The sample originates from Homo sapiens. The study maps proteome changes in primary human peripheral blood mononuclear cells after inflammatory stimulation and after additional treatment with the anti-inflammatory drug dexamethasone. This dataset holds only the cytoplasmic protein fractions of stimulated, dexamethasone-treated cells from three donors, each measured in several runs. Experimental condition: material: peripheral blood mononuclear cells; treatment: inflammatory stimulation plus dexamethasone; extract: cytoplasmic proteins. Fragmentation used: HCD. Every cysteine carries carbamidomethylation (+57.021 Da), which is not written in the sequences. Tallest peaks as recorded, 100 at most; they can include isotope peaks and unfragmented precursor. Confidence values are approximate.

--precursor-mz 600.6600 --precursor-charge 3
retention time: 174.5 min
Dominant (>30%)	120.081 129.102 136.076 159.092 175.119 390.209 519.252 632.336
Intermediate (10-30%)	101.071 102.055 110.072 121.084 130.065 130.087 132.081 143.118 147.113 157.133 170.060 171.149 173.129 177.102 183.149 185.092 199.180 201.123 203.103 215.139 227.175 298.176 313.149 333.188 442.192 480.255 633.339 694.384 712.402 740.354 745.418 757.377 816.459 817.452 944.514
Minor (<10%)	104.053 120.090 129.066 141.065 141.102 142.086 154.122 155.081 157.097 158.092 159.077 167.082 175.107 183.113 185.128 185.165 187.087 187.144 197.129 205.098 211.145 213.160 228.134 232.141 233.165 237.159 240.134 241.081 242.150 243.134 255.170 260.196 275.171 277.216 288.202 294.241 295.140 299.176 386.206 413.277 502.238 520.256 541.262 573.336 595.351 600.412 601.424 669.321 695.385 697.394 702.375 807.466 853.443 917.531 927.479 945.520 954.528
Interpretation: TTLPSQEVQALLEGTGR [strong]
PTMs: none
Molecular formula: C76H130N22O28
Intensity explained: 33%
Backbone bonds with an ion: 11 of 16
Organism: Homo sapiens
Order not shown by the fragments: L3-E7
Peak identities:
m/z 101.071: Q immonium
m/z 102.055: E immonium
m/z 158.092: y1-NH3
m/z 175.107: a2
m/z 175.119: y1
m/z 185.092: b2-H2O
m/z 203.103: b2
m/z 232.141: y2
m/z 295.140: internal PSQ-H2O
m/z 298.176: b3-H2O
m/z 313.149: internal PSQ
m/z 333.188: y3
m/z 390.209: y4
m/z 442.192: internal PSQE
m/z 519.252: y5
m/z 520.256: y5 13C
m/z 541.262: internal PSQEV
m/z 632.336: y6
m/z 633.339: y6 13C
m/z 669.321: internal PSQEVQ
m/z 745.418: y7
m/z 757.377: b7
m/z 816.459: y8
m/z 944.514: y9
m/z 945.520: y9 13C